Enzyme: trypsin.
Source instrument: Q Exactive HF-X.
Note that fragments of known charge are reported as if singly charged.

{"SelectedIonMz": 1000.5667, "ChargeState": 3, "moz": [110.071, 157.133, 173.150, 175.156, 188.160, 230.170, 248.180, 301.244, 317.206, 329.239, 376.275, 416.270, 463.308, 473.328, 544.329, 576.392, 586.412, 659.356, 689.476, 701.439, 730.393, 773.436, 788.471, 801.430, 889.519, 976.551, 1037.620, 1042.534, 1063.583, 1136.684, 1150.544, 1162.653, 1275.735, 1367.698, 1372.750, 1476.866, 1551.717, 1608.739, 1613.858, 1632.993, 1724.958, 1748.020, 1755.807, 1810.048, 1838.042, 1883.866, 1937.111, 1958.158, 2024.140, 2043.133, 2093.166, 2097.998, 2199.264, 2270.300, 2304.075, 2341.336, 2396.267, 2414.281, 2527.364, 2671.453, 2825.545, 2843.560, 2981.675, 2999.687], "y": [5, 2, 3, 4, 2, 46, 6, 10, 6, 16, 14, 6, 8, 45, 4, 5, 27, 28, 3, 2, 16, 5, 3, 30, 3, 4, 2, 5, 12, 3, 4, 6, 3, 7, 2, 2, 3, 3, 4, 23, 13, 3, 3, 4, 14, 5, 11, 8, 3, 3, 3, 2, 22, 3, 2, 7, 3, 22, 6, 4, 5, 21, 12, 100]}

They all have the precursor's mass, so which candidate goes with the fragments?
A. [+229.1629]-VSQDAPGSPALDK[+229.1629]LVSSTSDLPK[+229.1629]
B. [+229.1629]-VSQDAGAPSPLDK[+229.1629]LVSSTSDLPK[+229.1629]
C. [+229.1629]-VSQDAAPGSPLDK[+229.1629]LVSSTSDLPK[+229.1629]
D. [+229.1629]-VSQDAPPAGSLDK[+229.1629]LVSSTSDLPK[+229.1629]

C fits best.

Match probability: 99%
Fragment annotation: 2999.687 [precursor] | 230.170 [intact tag] | 473.328 [y2] | 801.430 [b6] | 659.356 [b4] | 586.412 [y3] | 1632.993 [y11] | 2199.264 [y17] | 2414.281 [b20] | 329.239 [b1] | 730.393 [b5] | 1838.042 [b14] | 376.275 [y1] | 1724.958 [b13] | 1063.583 [y8] | 1937.111 [b15] | 301.244 [a1] | 1958.158 [y14] | 2341.336 [y19] | 1367.698 [b12] | 1162.653 [y9] | 2527.364 [b21] | 416.270 [b2] | 1042.534 [b9] | 773.436 [a6] | 1810.048 [a14] | 976.551 [y7] | 2671.453 [y22] | 544.329 [b3] | 2270.300 [y18] | 2093.166 [b17-H2O] | 1748.020 [y12] | 788.471 [y5] | 889.519 [y6] | 2024.140 [b16] | 1275.735 [y10] | 2396.267 [b20-H2O] | 701.439 [y4]